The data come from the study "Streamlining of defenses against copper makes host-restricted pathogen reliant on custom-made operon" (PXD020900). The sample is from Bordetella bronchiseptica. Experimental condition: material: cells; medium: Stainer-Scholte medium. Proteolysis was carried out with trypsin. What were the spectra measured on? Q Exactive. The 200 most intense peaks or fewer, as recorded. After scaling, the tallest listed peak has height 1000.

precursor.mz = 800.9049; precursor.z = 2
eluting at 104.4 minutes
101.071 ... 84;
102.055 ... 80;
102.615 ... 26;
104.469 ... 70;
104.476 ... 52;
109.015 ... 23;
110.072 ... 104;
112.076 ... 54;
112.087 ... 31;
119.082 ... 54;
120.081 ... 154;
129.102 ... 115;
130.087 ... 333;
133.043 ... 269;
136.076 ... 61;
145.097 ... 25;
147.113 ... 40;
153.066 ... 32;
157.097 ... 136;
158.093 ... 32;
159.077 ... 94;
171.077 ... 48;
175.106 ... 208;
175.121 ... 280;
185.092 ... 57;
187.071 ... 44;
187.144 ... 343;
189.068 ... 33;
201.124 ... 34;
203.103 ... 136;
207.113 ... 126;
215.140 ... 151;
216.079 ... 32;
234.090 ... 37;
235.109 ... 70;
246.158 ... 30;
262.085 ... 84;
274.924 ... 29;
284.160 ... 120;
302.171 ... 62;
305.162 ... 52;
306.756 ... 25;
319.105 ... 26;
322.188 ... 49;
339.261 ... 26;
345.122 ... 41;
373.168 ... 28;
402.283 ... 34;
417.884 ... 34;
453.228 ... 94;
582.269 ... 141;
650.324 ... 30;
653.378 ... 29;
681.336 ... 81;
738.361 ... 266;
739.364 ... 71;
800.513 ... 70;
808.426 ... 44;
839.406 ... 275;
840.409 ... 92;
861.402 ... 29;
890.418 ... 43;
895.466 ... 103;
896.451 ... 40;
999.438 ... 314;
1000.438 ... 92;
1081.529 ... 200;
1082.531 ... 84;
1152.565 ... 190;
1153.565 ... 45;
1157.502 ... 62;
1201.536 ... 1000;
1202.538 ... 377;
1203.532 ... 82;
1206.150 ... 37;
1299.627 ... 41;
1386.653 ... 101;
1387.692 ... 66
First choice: TLSFAGESYNEVKR
Reliability: very strong
Also possible: none close
Modified residues: none | Chemical formula: C70H109N19O24 | Error: +3.7 ppm | Explained intensity: 27% | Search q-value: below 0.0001 | Species: Bordetella bronchiseptica
Marked peaks: y(1) = 175.12, y(3) = 402.28, y(6) = 808.43, y(7) = 895.47, y(9) = 1081.53, y(10) = 1152.57, y(11) = 1299.63, y(11)²⁺ = 650.32, y(12) = 1386.65, b(2) = 215.14, b(3) = 302.17, y(1)-NH3 = 158.09, b(3)-H2O = 284.16, a(2) = 187.14, immonium E = 102.06, immonium R-NH3 = 112.09, immonium F = 120.08, immonium Y = 136.08, y(9)+i = 1082.53, y(10)+i = 1153.57